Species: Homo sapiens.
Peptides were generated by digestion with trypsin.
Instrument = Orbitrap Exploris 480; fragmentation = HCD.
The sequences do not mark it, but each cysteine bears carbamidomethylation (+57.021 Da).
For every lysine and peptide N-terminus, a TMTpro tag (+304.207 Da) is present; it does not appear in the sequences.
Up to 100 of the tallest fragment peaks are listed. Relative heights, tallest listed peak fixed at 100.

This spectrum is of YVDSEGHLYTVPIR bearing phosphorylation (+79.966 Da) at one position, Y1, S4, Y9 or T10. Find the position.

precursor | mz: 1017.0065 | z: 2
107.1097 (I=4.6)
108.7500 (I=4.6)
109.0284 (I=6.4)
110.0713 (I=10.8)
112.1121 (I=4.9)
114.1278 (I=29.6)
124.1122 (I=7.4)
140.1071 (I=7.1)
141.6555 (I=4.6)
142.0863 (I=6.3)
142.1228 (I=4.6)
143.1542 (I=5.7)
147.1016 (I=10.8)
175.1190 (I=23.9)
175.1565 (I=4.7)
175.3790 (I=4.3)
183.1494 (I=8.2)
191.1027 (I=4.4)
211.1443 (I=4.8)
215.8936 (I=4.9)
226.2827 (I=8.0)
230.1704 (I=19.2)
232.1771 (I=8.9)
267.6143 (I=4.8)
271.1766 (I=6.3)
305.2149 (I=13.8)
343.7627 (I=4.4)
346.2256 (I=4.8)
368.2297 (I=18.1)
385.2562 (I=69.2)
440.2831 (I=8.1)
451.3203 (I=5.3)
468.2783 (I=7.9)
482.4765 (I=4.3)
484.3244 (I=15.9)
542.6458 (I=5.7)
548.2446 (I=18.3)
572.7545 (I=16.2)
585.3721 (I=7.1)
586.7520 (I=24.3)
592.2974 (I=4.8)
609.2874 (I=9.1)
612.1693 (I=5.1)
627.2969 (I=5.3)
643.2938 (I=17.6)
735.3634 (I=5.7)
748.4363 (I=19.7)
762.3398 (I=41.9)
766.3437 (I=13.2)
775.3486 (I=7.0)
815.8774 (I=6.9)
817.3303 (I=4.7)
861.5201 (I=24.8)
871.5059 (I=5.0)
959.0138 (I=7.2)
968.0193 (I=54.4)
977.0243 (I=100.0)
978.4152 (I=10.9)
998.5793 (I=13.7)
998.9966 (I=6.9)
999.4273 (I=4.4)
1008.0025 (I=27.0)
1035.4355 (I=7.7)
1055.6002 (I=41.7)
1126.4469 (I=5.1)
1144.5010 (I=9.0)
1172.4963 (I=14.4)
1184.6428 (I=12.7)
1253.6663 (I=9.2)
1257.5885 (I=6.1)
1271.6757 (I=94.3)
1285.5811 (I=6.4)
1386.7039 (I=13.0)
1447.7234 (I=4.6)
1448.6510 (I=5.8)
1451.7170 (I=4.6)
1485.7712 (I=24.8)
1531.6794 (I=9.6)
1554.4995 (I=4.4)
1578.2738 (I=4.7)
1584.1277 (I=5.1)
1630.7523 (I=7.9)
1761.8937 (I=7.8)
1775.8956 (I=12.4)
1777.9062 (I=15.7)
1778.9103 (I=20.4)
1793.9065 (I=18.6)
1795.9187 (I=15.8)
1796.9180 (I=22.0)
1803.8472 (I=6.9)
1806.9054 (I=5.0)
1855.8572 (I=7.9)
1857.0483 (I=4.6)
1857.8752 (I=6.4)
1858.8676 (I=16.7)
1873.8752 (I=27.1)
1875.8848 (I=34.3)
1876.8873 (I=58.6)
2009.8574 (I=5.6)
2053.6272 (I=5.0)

The observation of b3 at 762.3398, y11 at 1271.6757 and y13 at 1485.7712 is consistent with Y1 and inconsistent with S4. Supporting ion data: b3 at 762.3398, y9 at 1055.6002 and y11 at 1271.6757. Fit: Y1, not Y9. When tested against b3 at 762.3398, y9 at 1055.6002 and y11 at 1271.6757, the placement at Y1 holds and the placement at T10 does not. site: Y1 | peptide: Y(+79.97)VDSEGHLYTVPIR.

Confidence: high, 99%
Fragment matches: {"1271.6757": "y11", "385.2562": "y3", "968.0193": "precursor-H3PO4 2+", "762.3398": "b3", "1055.6002": "y9", "1008.0025": "precursor-H2O 2+", "1485.7712": "y13", "861.5201": "y7", "586.7520": "b7 2+", "175.1190": "y1", "748.4363": "y6", "548.2446": "b1", "368.2297": "y3-NH3", "643.2938": "b8 2+", "484.3244": "y4", "1172.4963": "b7", "305.2149": "whole tag", "998.5793": "y8", "766.3437": "b10-H2O 2+", "1386.7039": "y12", "1184.6428": "y10", "978.4152": "b5", "110.0713": "Imm-H", "1531.6794": "b10-H2O", "1253.6663": "y11-H2O", "1144.5010": "a7", "183.1494": "int(PI-CO)", "1630.7523": "b11-H2O", "1035.4355": "b6", "585.3721": "y5", "775.3486": "b10 2+", "815.8774": "b11-H2O 2+", "1285.5811": "b8", "271.1766": "y2-NH3", "1257.5885": "a8", "1448.6510": "b9", "211.1443": "int(PI)"}